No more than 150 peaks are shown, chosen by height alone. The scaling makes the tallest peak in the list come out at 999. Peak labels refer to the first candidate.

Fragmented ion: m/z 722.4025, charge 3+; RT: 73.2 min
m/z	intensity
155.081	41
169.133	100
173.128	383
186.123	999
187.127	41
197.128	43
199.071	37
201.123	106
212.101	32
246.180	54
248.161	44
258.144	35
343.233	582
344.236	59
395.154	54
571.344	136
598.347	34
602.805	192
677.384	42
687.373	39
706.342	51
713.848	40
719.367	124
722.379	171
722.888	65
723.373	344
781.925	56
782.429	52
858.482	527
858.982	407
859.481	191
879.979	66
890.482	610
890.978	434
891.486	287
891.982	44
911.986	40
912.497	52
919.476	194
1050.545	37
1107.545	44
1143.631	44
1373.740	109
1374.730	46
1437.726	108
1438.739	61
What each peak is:
246.180: y2
343.233: y3
571.344: y10²⁺
890.482: y16²⁺
201.123: b2
258.144: b3
781.925: b15²⁺
911.986: b17²⁺
687.373: y6-NH3
858.482: y16-CH4SO²⁺
1373.740: b13-NH3
173.128: a2
155.081: int PG
169.133: int PV-CO
186.123: int GK
197.128: int PV
187.127: int GK iso1
344.236: y3 iso1
782.429: b15²⁺ iso1
858.982: y16-CH4SO²⁺ iso1
859.481: y16-CH4SO²⁺ iso2
890.978: y16²⁺ iso1
891.486: y16²⁺ iso2
891.982: y16²⁺ iso3
First choice: SLGKPGSM[Oxidation]HLRPIATPYPVK
Confidence in the match: fairly high
Elemental formula: C98H161N27O26S
Theoretical neutral mass: 2164.1827 Da
Precursor mass error: +1.4 ppm
Explained intensity: 74%
Bond coverage: 7 of 19
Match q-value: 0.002
Source protein: Acetyl-CoA carboxylase (ACC1, Q00955)

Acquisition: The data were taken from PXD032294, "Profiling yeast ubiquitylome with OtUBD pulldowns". organism=Saccharomyces cerevisiae. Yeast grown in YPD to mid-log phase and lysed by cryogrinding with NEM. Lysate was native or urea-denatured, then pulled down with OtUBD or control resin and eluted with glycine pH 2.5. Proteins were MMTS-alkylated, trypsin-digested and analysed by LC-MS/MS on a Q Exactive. Experimental condition: material: whole cell lysate, affinity pulldown eluate; medium: YPD; time: mid-exponential phase. Protease used: trypsin. The instrument in this experiment was Q Exactive.